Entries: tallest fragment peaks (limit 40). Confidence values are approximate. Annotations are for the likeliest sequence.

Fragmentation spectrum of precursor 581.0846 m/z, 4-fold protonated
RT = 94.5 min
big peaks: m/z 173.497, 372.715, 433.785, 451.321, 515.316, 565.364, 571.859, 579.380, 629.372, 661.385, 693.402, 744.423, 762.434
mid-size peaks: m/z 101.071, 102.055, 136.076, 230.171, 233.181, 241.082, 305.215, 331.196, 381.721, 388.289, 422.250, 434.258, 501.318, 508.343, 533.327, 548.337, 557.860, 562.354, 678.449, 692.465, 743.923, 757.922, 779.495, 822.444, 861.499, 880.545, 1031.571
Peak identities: 451.321 (y1+), 629.372 (b5++), 515.316 (b3++), 565.364 (y2+), 571.859 (b4++), 433.785 (b2++), 693.402 (b6++), 757.922 (b7++), 822.444 (b8++), 305.215 (tag ion), 434.258 (b1+), 102.055 (immonium E), 678.449 (y3+), 101.071 (immonium Q), 136.076 (immonium Y), 548.337 (y2-NH3+)
Candidate: [TMTpro]-EK[TMTpro]YIDQEELNK[TMTpro] (confidence 0.99)
Theoretical neutral mass: 2320.3096 Da
Explained intensity: 51%
Measured neutral mass: 2320.309 Da
Residues the ladder does not order: none
Looks chimeric with: [TMTpro]-EVQTVTSIQK[TMTpro] (3+), giving 533.327 (b2+), 579.380 (y2+), 661.385 (b3+), 692.465 (y3+), 762.434 (b4+), 779.495 (y4+), 861.499 (b5+), 880.545 (y5+)

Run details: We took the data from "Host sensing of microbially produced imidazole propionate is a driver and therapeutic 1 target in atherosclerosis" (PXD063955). The specimen is from Mus musculus. Peptides were generated by digestion with trypsin. Instrument = Orbitrap Fusion; fragmentation = HCD.